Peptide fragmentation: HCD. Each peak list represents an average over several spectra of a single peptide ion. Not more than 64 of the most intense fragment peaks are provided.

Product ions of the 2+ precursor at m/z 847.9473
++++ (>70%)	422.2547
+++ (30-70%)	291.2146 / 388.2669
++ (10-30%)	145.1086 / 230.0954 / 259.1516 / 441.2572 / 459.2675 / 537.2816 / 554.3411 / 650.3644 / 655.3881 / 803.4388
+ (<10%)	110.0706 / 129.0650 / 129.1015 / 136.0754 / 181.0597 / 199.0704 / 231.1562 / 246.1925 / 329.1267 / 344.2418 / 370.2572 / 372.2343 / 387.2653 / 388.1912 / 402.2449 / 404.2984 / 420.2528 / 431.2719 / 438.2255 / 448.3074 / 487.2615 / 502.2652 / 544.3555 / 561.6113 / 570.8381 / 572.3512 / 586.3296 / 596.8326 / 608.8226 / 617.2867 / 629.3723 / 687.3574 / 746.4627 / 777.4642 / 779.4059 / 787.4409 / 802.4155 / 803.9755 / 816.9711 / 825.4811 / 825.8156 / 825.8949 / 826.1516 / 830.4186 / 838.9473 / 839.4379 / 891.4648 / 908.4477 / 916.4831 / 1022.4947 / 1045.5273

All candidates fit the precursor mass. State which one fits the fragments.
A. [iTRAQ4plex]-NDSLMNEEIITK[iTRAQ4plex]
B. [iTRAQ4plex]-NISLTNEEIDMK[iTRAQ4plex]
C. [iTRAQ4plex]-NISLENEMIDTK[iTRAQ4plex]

B = [iTRAQ4plex]-NISLTNEEIDMK[iTRAQ4plex].

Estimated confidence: 99%
Fragment matches: 145.1086 = cleaved tag; 231.1562 = a1; 259.1516 = b1; 291.2146 = y1; 344.2418 = a2; 372.2343 = b2; 422.2547 = y2; 431.2719 = a3; 441.2572 = b3-H2O; 459.2675 = b3; 537.2816 = y3; 544.3555 = a4; 554.3411 = b4-H2O; 572.3512 = b4; 650.3644 = y4; 655.3881 = b5-H2O; 779.4059 = y5; 787.4409 = b6; 838.9473 = prec-H2O²⁺; 839.4379 = prec-NH3²⁺; 908.4477 = y6; 916.4831 = b7; 1022.4947 = y7; 1045.5273 = b8